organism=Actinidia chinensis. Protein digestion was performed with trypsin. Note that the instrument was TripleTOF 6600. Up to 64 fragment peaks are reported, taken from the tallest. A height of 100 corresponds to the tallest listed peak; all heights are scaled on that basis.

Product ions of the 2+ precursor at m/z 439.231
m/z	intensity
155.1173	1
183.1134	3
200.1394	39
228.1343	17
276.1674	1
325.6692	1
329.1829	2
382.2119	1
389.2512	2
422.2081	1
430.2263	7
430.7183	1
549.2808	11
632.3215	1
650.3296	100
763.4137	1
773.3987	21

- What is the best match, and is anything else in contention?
  NITC[+57.0215]LTR
Match confidence: confident

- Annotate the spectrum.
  {"200.1394": "a2", "228.1343": "b2", "276.1674": "y2", "325.6692": "y5++", "329.1829": "b3", "382.2119": "y6++", "389.2512": "y3", "430.2263": "p-H2O++", "430.7183": "p-NH3++", "549.2808": "y4", "632.3215": "y5-H2O", "650.3296": "y5", "763.4137": "y6"}

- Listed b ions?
  b2 and b3.

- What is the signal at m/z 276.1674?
  The peak at m/z 276.1674 is assigned to y2, which represents the last 2 residues (TR), charge 1+.